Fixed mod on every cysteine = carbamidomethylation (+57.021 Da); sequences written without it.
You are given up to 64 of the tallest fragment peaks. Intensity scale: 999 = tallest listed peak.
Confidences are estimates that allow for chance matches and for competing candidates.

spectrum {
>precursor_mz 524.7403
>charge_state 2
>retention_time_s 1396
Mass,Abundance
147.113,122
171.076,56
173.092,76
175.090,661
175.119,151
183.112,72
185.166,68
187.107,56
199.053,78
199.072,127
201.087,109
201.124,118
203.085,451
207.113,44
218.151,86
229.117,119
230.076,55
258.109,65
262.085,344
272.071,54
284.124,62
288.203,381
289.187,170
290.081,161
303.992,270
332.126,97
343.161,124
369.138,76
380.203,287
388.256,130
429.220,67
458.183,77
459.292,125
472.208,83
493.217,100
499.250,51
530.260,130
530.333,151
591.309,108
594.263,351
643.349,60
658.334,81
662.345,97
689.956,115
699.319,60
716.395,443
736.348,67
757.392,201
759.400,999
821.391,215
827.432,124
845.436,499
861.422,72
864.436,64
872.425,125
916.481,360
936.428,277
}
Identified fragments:
- y1+, 175.119
- a2+, 262.085
- b2-H2O+, 272.071
- y2+, 288.203
- b2+, 290.081
- y7++, 380.203
- y5+, 591.309
- y6+, 662.345
- y7+, 759.400
Peptide candidates:
- CEPASTDLR (prob. 99%)
Modified residues: only the fixed ones
Elemental formula: C41H69N13O17S
Calculated mass: 1047.4655 Da
Intensity explained: 26%
Backbone bonds with an ion: 5 of 8
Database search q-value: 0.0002
Source protein: SH3-containing GRB2-like protein 3-interacting protein 1 (SGIP1, A0AAA9TPM3)
Protein positions: 720-728
Organism: Bos taurus
Neutral mass: 1047.466 Da
Order not fixed by the main ion series: C1-E2, S5-D7
Probable co-eluting peptide: MAEGEAAVAAK, charge 2, m/z 524.26; its peaks: y1+ 147.113, b2+ 203.085, y2+ 218.151, y3+ 289.187, b3+ 332.126, y4+ 388.256, y5+ 459.292, y6+ 530.333, y8+ 716.395, y9+ 845.436

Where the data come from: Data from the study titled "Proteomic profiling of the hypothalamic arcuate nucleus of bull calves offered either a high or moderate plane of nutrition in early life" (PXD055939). The sample analysed here came from Bos taurus. Experimental condition: material: hypothalamic arcuate nucleus. Digestion of the proteins employed trypsin. The instrument in this experiment was Q Exactive HF; ions were fragmented by HCD.